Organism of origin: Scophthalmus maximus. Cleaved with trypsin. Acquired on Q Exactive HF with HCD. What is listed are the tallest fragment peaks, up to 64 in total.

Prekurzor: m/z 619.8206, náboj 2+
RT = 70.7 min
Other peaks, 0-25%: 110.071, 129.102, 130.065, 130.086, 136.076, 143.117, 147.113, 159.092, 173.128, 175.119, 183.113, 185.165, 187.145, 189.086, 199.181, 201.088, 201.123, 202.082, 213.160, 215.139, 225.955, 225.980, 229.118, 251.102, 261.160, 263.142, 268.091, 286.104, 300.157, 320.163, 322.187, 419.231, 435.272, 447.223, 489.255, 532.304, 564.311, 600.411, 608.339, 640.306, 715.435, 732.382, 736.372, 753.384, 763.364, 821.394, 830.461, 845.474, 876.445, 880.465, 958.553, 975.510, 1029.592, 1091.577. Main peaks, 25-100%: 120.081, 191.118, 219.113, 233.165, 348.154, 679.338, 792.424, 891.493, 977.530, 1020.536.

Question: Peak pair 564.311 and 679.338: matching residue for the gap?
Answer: The gap is 115.027, which matches aspartate (D), residue mass 115.027.

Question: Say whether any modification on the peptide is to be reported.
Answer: None to report.

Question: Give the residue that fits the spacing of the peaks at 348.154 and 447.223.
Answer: Gap of 99.069 observed, consistent with residue mass 99.068 for valine (V).

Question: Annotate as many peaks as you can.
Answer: 175.119 y1 | 322.187 y2 | 435.272 y3 | 564.311 y4 | 679.338 y5 | 792.424 y6 | 891.493 y7 | 1020.536 y8 | 1091.577 y9 | 219.113 b2 | 348.154 b3 | 447.223 b4 | 191.118 a2 | 320.163 a3 | 419.231 a4 | 185.165 VI-CO internal | 201.088 AE internal | 201.123 EV-CO internal | 213.160 VI internal | 229.118 EV internal | 233.165 LF-CO internal | 261.160 LF internal | 300.157 AEV internal | 120.081 F immonium

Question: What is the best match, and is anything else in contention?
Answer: FAEVIDELFR 90%